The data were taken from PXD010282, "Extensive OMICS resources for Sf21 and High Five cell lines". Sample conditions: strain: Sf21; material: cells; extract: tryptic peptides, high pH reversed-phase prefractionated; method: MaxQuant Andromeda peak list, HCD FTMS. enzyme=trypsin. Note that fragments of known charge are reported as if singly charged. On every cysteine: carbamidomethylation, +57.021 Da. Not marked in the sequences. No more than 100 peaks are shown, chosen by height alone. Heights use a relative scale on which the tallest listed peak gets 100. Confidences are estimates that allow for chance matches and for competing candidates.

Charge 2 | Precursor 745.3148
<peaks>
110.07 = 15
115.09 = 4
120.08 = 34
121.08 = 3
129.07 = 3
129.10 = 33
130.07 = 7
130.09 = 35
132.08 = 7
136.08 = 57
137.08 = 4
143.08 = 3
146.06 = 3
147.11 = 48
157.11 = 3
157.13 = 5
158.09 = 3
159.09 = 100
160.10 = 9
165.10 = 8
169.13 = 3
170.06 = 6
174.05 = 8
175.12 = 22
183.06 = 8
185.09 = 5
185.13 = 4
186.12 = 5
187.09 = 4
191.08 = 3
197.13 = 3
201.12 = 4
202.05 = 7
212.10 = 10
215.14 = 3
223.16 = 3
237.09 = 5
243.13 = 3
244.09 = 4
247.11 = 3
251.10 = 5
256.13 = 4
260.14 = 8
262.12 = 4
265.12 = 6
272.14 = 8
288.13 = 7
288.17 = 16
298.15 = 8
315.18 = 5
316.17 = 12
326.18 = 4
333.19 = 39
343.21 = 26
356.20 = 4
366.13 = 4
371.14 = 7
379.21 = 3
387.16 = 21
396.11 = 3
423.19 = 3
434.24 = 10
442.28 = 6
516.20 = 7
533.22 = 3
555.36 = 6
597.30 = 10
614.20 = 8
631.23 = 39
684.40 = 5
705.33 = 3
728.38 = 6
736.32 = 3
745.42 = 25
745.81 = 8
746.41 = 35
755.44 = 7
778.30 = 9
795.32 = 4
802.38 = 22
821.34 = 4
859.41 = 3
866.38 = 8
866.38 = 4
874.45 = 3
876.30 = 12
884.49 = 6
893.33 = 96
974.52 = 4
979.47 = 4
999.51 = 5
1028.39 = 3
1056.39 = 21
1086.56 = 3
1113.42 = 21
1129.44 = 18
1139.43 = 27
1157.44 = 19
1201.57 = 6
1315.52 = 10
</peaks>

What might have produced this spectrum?
1. RDDEDFDYTWK, 99%

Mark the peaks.
120.08	imm(F)
121.08	imm(F) iso1
129.10	y1-H2O
130.09	y1-NH3
136.08	imm(Y)
137.08	imm(Y) iso1
147.11	y1
159.09	imm(W)
160.10	imm(W) iso1
247.11	int(YT-H2O)
260.14	int(TW-CO)
265.12	int(YT)
272.14	b2
288.13	int(TW)
315.18	y2-H2O
316.17	y2-NH3
333.19	y2
387.16	b3
434.24	y3
516.20	b4
597.30	y4
614.20	b5-NH3
631.23	b5
778.30	b6
876.30	b7-NH3
893.33	b7
1056.39	b8
1129.44	a9
1139.43	b9-H2O
1157.44	b9
1315.52	y10-H2O

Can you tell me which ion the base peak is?
Identity of m/z 159.09: imm(W) - the immonium ion of tryptophan.

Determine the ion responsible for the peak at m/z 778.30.
mz=778.30; ion=b6; description=the first 6 residues (RDDEDF), charge 1+

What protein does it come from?
DmX-like protein 2 isoform X1 (LOC118274276, A0A9R0EAA2, Spodoptera frugiperda), residues 1086 to 1096; number of other genes with the same peptide: 2.

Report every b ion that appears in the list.
b2, b3, b4, b5, b6, b7, b8 and b9.